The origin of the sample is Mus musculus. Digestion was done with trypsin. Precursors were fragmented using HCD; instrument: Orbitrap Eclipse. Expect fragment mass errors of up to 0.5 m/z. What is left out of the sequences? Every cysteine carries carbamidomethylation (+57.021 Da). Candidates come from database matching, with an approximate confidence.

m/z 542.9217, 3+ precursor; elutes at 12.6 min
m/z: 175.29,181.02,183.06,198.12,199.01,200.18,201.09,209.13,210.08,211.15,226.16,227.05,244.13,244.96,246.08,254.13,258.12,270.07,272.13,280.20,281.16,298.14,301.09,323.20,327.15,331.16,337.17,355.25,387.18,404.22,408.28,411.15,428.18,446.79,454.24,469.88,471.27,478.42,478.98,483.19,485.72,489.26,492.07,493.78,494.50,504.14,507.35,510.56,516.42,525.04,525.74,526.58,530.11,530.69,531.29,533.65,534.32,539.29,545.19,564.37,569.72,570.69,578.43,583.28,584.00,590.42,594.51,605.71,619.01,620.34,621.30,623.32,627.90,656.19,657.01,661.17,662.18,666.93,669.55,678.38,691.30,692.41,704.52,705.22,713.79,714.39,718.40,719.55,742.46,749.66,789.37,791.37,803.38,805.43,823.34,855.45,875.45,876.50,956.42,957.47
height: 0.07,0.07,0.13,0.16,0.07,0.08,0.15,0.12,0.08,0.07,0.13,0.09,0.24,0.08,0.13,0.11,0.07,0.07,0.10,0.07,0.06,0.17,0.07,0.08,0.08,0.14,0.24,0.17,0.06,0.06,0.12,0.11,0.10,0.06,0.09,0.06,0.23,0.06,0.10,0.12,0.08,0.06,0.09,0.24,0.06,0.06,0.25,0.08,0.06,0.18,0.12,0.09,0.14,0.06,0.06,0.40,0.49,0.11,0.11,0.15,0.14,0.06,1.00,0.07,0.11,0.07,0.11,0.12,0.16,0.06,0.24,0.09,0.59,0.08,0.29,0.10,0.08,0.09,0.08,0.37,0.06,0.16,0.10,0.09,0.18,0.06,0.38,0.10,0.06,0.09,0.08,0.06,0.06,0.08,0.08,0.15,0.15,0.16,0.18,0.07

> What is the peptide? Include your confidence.
1. EAATVAQTHGPCQEK 99%

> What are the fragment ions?
404.22 y3
564.37 y4
661.17 y5
718.40 y6
855.45 y7
428.18 y7²⁺
956.42 y8
478.98 y8²⁺
578.43 y10²⁺
627.90 y11²⁺
678.38 y12²⁺
749.66 y14²⁺
201.09 b2
272.13 b3
254.13 b3-H2O
355.25 b4-H2O
454.24 b5-H2O
244.13 a3
719.55 y6 isotope
957.47 y8 isotope

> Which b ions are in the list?
b2 and b3.

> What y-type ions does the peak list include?
y3, y4, y5, y6, y7, y8, y10, y11, y12 and y14.

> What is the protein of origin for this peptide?
Interleukin-1 receptor-associated kinase 4 (Irak4, Q8R4K2), residues 116 to 130.

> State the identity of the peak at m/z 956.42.
m/z 956.42 corresponds to y8, i.e. the last 8 residues (THGPCQEK), charge 1+.